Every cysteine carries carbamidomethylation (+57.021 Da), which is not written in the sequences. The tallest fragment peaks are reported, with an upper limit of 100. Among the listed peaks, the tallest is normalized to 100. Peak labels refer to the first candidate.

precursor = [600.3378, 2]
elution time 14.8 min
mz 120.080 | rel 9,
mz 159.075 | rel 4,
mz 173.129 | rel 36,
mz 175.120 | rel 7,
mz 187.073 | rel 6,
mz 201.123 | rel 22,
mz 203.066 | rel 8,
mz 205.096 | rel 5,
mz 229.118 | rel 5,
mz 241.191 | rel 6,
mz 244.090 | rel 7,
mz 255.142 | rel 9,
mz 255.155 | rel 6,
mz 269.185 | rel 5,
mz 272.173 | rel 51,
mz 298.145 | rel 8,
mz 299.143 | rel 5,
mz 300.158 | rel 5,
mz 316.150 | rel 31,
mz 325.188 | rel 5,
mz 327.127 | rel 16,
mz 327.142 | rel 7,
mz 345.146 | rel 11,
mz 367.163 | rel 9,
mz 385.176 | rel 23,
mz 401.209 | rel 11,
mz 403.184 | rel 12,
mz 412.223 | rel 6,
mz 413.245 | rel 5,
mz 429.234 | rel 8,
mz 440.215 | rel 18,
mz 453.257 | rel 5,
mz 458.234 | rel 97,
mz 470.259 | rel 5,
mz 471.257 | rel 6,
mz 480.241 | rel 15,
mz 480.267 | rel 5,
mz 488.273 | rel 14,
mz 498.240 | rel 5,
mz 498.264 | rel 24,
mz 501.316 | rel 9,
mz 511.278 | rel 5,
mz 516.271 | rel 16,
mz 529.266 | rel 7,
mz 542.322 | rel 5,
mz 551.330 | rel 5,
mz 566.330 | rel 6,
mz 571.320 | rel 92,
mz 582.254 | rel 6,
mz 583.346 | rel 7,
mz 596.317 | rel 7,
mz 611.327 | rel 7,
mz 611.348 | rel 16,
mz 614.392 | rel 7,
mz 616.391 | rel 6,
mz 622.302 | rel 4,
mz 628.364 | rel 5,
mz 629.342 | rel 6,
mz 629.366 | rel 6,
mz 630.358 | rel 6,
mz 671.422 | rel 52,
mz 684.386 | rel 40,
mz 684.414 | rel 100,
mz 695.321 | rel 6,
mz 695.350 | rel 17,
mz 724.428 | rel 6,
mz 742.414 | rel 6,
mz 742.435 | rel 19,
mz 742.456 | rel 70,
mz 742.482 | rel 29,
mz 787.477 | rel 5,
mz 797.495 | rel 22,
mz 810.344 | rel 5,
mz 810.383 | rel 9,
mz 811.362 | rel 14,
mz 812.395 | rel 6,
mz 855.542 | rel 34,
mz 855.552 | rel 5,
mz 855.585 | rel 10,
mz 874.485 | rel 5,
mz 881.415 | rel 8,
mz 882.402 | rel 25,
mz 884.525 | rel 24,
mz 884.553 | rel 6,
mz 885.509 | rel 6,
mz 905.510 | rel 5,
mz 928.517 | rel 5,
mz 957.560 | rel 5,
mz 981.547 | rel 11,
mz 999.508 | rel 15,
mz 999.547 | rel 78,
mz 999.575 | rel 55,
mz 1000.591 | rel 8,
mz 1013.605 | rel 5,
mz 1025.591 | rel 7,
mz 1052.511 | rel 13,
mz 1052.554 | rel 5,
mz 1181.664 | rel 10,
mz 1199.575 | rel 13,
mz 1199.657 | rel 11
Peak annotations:
159.075,internal-GE-28
173.129,a2
175.120,y1
187.073,internal-GE
201.123,b2
203.066,internal-DS
229.118,internal-ID
255.142,y2-17
272.173,y2
298.145,b3-18
300.158,internal-IGE
316.150,b3
385.176,b4-18
401.209,y3
403.184,b4
429.234,internal-IDSL
458.234,y4
488.273,a5
498.264,b5-18
516.271,b5
571.320,y5
611.348,b6-18
629.342,b6
684.414,y6
724.428,b7-18
742.435,b7
797.495,y7
884.525,y8
928.517,b9
981.547,y9-18
999.547,y9
Assignment: SIDSLLIGEPR - 99%
Mods: none; Molecular formula: C52H90N14O18; Calculated mass: 1198.6558 Da; Protein match: Cytochrome c oxidase subunit 2 (cox2, A0A6J4CUI6); Organism: Strongyloides stercoralis

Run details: The sample originates from Strongyloides stercoralis. enzyme=trypsin. Spectrometer: TripleTOF 5600.